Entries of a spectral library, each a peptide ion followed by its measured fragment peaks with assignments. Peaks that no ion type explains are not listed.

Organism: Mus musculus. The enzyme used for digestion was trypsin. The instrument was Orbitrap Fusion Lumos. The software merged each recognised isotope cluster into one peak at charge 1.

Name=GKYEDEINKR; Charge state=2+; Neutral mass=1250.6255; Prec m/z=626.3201
m/z|height (%)|label
175.119|1|y1
186.123|4|b2
659.381|2|y5
774.408|3|y6
903.451|9|y7
1066.515|15|y8
1077.517|2|b9
1177.580|1|y9-NH3
1251.632|100|precursor
Certainty: 99%

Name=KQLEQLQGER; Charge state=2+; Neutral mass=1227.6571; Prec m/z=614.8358
m/z|height (%)|label
239.150|1|b2-H2O
240.133|2|b2-NH3
361.183|1|y3
489.240|1|y4
602.325|1|y5
730.382|2|y6
859.427|5|y7
972.508|16|y8
1082.556|2|y9-H2O
1083.540|1|y9-NH3
1100.569|9|y9
1228.663|100|precursor
Certainty: 99%